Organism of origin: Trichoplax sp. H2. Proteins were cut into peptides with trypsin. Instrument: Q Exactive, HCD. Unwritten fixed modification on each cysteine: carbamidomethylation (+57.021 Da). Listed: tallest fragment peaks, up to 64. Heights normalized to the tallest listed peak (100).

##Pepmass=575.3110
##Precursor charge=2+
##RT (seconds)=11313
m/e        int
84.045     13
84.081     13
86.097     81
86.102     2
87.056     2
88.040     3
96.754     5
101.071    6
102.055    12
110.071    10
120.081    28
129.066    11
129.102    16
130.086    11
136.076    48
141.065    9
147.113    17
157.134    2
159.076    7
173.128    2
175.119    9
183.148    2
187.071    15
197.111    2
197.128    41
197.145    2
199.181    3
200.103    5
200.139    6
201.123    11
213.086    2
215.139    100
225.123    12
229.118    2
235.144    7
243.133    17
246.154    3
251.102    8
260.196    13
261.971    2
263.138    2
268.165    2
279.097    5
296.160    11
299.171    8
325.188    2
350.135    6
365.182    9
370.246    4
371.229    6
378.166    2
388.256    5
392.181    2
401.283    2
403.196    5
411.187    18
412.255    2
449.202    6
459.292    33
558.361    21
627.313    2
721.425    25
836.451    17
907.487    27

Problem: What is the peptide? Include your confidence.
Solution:
#1 EIADYVAQLK [0.99]

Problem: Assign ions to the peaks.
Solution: 147.113 y1 | 260.196 y2 | 388.256 y3 | 459.292 y4 | 558.361 y5 | 721.425 y6 | 836.451 y7 | 907.487 y8 | 243.133 b2 | 129.102 y1-H2O | 130.086 y1-NH3 | 370.246 y3-H2O | 371.229 y3-NH3 | 225.123 b2-H2O | 296.160 b3-H2O | 411.187 b4-H2O | 102.055 a1 | 215.139 a2 | 159.076 internal AD-CO | 187.071 internal AD | 200.103 internal AQ | 235.144 internal YV-CO | 251.102 internal DY-CO | 263.138 internal YV | 279.097 internal DY | 299.171 internal VAQ | 350.135 internal ADY | 378.166 internal DYV | 412.255 internal VAQL | 449.202 internal ADYV | 84.045 imm E-H2O | 84.081 imm K-NH3 | 86.097 imm L/I | 88.040 imm D | 101.071 imm Q | 136.076 imm Y